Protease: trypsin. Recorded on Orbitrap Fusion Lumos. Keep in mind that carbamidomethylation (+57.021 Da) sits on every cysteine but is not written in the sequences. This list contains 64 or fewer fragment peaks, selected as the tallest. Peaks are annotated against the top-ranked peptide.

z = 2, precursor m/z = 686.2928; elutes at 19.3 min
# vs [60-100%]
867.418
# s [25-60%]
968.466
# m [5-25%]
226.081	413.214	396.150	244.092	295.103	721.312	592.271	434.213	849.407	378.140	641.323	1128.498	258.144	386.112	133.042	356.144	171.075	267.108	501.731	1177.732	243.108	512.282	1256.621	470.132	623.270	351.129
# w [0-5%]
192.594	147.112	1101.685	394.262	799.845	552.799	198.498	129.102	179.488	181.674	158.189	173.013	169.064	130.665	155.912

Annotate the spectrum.
y1 +K 147.112
y3 +HE 413.214
y4 +V 512.282
y5 +E 641.323
y7 +PE 867.418
y7²⁺ 434.213
y8 +T 968.466
y9 +C 1128.498
b2 +EN 244.092
y1-H2O 129.102
y2-H2O 258.144
y7-H2O 849.407
b2-H2O 226.081
b3-H2O 386.112
int(HE) 267.108
int(PEE) 356.144
int(PEEVH) 592.271
int(PEEVHE) 721.312
Imm-C(cam) 133.042

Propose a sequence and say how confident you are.
ENCTPEEVHEK - near certain, 99%

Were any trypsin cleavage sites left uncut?
Count: 0.